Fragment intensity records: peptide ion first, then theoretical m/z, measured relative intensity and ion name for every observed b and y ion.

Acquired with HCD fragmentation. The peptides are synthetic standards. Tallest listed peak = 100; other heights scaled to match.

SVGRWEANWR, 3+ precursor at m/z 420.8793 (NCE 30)
175.119 9 y1
187.108 5 b2
361.198 3 y2
475.241 4 y3
509.254 2 y7(2+)
537.765 100 y8(2+)
546.278 7 y4
586.310 1 b5
587.299 11 y9(2+)
675.321 3 y5
861.400 5 y6

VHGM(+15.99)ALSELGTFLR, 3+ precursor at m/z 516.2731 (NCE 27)
175.119 3 y1
237.135 4 b2
256.618 2 b5(2+)
268.663 1 y4(2+)
288.203 5 y2
313.160 8 b6(2+)
353.716 3 y6(2+)
356.676 9 b7(2+)
418.237 1 y7(2+)
421.197 7 b8(2+)
435.271 11 y3
441.191 3 b4
477.739 2 b9(2+)
506.250 1 b10(2+)
512.229 29 b5
536.319 15 y4
593.341 100 y5
625.313 25 b6
706.425 25 y6
712.345 9 b7
835.467 7 y7
841.387 52 b8
922.499 17 y8
954.471 2 b9
1011.493 1 b10

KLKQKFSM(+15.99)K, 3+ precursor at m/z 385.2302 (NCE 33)
147.113 100 y1
242.186 27 b2
294.148 10 y2
381.180 28 y3
456.752 13 y7(2+)
498.340 7 b4
513.294 20 y8(2+)
528.249 26 y4
656.344 12 y5
784.402 16 y6

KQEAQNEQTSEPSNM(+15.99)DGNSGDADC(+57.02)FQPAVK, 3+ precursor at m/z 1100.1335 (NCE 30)
147.113 9 y1
246.181 11 y2
257.161 3 b2
317.218 5 y3
386.203 4 b3
414.271 100 y4
414.696 1 b7(2+)
457.241 5 b4
478.725 1 b8(2+)
529.249 2 b9(2+)
542.330 7 y5
585.299 7 b5
689.398 4 y6
699.342 4 b6
828.385 9 b7
849.429 10 y7
859.868 1 b15(2+)
864.354 1 y16(2+)
921.375 2 y17(2+)
956.443 9 b8
964.456 7 y8
964.891 1 y18(2+)
1013.417 14 y19(2+)
1035.493 7 y9
1057.491 6 b9
1144.523 4 b10
1150.520 3 y10
1207.541 10 y11
1273.566 25 b11
1294.573 8 y12
1408.616 2 y13
1457.650 2 b13
1465.638 4 y14
1571.693 1 b14
1580.665 3 y15
1727.700 1 y16

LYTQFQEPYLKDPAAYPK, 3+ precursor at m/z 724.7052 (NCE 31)
147.113 9 y1
244.166 100 y2
277.155 39 b2
323.682 2 y6(2+)
378.202 8 b3
407.229 16 y3
445.243 3 y8(2+)
478.266 5 y4
501.785 2 y9(2+)
506.261 3 b4
549.303 2 y5
583.316 2 y10(2+)
631.843 36 y11(2+)
646.356 69 y6
653.329 1 b5
696.364 7 y12(2+)
760.393 10 y13(2+)
761.383 22 y7
781.388 1 b6
833.927 37 y14(2+)
889.478 25 y8
897.957 9 y15(2+)
910.430 2 b7
948.481 32 y16(2+)
1002.562 8 y9
1007.483 3 b8
1013.501 1 b17(2+)
1030.012 5 y17(2+)
1165.625 4 y10
1262.678 38 y11
1391.721 7 y12
1519.779 2 y13
1666.848 1 y14

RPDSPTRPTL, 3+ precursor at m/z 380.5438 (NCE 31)
132.102 35 y1
233.150 4 y2
254.161 26 b2
330.202 10 y3
342.706 9 y6(2+)
369.188 100 b3
405.714 6 b7(2+)
456.220 47 b4
486.303 16 y4
504.765 5 b9(2+)
587.351 40 y5
684.404 22 y6

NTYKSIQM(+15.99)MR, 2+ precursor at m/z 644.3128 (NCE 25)
216.098 21 b2
379.161 13 b3
455.236 17 y7(2+)
536.768 88 y8(2+)
581.253 36 y4
587.291 17 y9(2+)
781.370 100 y6
909.464 64 y7
1072.528 20 y8
1113.507 10 b9

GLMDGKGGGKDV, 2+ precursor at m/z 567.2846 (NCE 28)
171.113 53 b2
233.113 23 y2
417.180 16 b4
482.232 100 y10(2+)
508.745 68 b11(2+)
532.273 31 y6
660.367 14 y7
717.389 51 y8
832.416 73 y9
901.456 20 b10
963.456 77 y10

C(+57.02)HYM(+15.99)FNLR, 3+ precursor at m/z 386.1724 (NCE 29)
175.119 53 y1
231.084 3 b3(2+)
288.203 53 y2
298.097 64 b2
402.246 58 y3
461.160 100 b3
549.314 34 y4
608.196 18 b4

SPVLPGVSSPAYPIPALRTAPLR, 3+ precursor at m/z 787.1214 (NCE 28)
175.119 2 y1
185.092 4 b2
284.160 34 b3
397.245 23 b4
494.297 1 b5
602.880 1 y11(2+)
650.387 3 b7
768.456 9 y14(2+)
811.972 5 y15(2+)
855.489 13 y16(2+)
905.023 2 y17(2+)
933.533 8 y18(2+)
982.060 100 y19(2+)
1038.602 6 y20(2+)
1088.136 2 y21(2+)

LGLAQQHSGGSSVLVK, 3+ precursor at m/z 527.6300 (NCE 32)
147.113 42 y1
171.113 36 b2
246.181 16 y2
284.197 9 b3
355.234 2 b4
359.265 10 y3
485.769 9 y10(2+)
518.762 12 b11(2+)
549.799 8 y11(2+)
611.812 5 b13(2+)
613.828 14 y12(2+)
649.347 66 y13(2+)
705.889 21 y14(2+)
734.399 100 y15(2+)
746.441 10 y8
833.473 17 y9
970.532 13 y10
1222.617 5 b13

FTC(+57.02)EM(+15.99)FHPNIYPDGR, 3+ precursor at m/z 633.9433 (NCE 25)
175.119 2 y1
232.140 23 y2
249.123 21 b2
304.145 1 y5(2+)
409.154 2 b3
444.220 9 y4
466.235 14 y8(2+)
485.183 1 b7(2+)
534.765 4 y9(2+)
607.283 6 y5
608.299 6 y10(2+)
647.273 3 b10(2+)
681.817 11 y11(2+)
685.232 1 b5
720.367 2 y6
728.805 2 b11(2+)
746.338 28 y12(2+)
826.353 100 y13(2+)
834.410 1 y7
834.845 1 b13(2+)
876.877 31 y14(2+)
931.463 13 y8
969.359 2 b7
1068.522 2 y9
1215.591 1 y10
1293.539 1 b10